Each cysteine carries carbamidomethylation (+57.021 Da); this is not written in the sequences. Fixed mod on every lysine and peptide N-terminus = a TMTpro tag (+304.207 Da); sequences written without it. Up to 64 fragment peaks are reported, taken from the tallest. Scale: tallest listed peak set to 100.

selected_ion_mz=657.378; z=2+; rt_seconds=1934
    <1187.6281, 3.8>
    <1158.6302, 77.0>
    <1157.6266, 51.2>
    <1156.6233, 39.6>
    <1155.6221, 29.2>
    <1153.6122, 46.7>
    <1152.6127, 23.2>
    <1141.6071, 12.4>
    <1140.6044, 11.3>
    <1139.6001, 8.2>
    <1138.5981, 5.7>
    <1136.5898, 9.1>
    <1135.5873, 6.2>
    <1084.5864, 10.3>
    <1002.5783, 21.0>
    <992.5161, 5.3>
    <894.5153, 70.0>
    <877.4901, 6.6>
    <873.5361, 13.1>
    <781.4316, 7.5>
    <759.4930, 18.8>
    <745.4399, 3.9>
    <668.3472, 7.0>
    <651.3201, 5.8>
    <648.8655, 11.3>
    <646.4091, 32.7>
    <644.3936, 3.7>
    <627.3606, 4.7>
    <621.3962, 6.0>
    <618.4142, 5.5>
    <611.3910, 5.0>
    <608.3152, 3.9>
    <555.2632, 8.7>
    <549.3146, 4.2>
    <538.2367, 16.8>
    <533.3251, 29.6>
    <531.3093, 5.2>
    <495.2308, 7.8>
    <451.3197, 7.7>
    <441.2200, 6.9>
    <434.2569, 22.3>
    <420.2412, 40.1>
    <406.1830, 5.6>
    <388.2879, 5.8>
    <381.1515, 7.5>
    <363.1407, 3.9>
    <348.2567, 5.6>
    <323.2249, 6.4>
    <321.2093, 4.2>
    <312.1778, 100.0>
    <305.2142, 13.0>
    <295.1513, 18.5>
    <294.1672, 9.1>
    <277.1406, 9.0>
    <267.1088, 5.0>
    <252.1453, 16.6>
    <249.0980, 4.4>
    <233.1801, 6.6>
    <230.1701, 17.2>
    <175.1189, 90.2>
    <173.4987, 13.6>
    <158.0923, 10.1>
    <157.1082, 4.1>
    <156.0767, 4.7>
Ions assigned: 157.1082 is y1-H2O; 158.0923 is y1-NH3; 175.1189 is y1; 249.0980 is EH-H2O internal; 267.1088 is EH internal; 294.1672 is y2-H2O; 295.1513 is y2-NH3; 305.2142 is tag ion; 312.1778 is y2; 363.1407 is NEH-H2O internal; 381.1515 is NEH internal; 420.2412 is b1; 441.2200 is y3; 533.3251 is b2; 538.2367 is y4-NH3; 555.2632 is y4; 618.4142 is a3; 646.4091 is b3; 648.8655 is p-NH3++; 651.3201 is y5-NH3; 668.3472 is y5; 759.4930 is b4; 781.4316 is y6; 873.5361 is b5; 877.4901 is y7-NH3; 894.5153 is y7; 1002.5783 is b6
Top hit: DLLINEHR (99%)
Intensity explained: 53%
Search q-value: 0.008
Protein's organism: Rattus norvegicus
Neutral mass: 1312.741 Da

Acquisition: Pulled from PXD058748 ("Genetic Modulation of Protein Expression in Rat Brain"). organism=Rattus norvegicus. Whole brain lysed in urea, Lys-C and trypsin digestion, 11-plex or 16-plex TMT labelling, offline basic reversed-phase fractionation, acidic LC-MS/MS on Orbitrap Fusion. Sample conditions: material: whole brain. Proteins were proteolysed with trypsin. MS instrument: Orbitrap Fusion | fragmentation: HCD.